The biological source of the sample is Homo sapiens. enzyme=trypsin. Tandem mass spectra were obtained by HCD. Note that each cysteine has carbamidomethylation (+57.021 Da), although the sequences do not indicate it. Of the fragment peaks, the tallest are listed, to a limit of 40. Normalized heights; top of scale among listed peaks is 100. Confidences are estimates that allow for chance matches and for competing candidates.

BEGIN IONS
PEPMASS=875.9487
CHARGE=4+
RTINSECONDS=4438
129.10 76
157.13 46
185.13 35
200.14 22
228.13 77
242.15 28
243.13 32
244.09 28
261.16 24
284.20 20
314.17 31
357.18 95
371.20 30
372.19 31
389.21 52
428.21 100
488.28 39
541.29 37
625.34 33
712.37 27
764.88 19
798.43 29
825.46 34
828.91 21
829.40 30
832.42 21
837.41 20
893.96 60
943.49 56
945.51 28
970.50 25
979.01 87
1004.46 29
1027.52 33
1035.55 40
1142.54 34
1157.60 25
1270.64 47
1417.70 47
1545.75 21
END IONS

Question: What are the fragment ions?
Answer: 428.21: b4 | 357.18: b3 | 979.01: y17 2+ | 228.13: b2 | 129.10: y1-H2O | 893.96: y15 2+ | 943.49: y16 2+ | 389.21: y3 | 1417.70: y12 | 1270.64: y11 | 157.13: int(AL-CO) | 1035.55: y18 2+ | 488.28: y4 | 541.29: b5 | 185.13: int(AL) | 825.46: y7 | 1142.54: y10 | 625.34: y5 | 1027.52: y9 | 243.13: int(IE) | 372.19: y3-NH3 | 314.17: int(IEA) | 829.40: y14-NH3 2+ 13C | 371.20: y3-H2O | 798.43: b7 | 242.15: int(LQ) | 244.09: int(NE) | 945.51: b8 | 712.37: y6 | 970.50: y17-NH3 2+ | 261.16: y2 | 200.14: a2 | 1545.75: y13 | 828.91: y14-NH3 2+ | 837.41: y14 2+ | 284.20: int(LAV) | 764.88: y13-NH3 2+

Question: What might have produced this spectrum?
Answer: (+43.01)-AIEALKEFNEDGALAVLQQFKDSDLSHVQNK (prob. 0.99)

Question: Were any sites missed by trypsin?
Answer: 2 altogether: after K6 and K21.